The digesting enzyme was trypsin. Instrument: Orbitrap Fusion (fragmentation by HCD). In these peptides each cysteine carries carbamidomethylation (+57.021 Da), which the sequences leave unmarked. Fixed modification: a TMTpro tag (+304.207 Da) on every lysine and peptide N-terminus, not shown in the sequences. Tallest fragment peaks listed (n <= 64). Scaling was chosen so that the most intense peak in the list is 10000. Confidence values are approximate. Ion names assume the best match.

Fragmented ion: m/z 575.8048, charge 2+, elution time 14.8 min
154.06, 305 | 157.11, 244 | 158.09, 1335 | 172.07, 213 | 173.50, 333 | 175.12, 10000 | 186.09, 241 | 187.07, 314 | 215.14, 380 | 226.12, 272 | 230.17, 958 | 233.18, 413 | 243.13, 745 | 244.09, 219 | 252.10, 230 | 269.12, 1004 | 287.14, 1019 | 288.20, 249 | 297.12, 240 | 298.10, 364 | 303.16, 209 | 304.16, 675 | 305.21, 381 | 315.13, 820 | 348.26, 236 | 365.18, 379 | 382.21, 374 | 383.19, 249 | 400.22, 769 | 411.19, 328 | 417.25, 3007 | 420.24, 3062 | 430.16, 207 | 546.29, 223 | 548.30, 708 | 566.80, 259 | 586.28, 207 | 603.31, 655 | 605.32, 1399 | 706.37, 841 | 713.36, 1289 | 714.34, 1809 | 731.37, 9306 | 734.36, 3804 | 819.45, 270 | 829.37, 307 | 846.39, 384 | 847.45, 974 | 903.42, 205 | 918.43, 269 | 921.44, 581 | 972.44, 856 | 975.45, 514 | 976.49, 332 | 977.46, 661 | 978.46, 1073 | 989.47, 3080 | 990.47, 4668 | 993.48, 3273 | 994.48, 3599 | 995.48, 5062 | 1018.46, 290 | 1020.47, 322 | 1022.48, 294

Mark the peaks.
y1 175.12 | y2 304.16 | y3 417.25 | y4 546.29 | y5 603.31 | y6 731.37 | b1 420.24 | b2 548.30 | b3 605.32 | b4 734.36 | b5 847.45 | b6 976.49 | y1-H2O 157.11 | y1-NH3 158.09 | y2-NH3 287.14 | y3-NH3 400.22 | y5-NH3 586.28 | y6-H2O 713.36 | y6-NH3 714.34 | a4 706.37 | a5 819.45 | p-H2O(2+) 566.80 | internal-QG 186.09 | internal-GE 187.07 | internal-EL-CO 215.14 | internal-EL 243.13 | internal-QGE-H2O 297.12 | internal-QGE 315.13 | intact tag 305.21

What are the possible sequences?
DQGELER - confident

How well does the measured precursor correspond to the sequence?
0.0 ppm, based on a calculated m/z of 575.8048.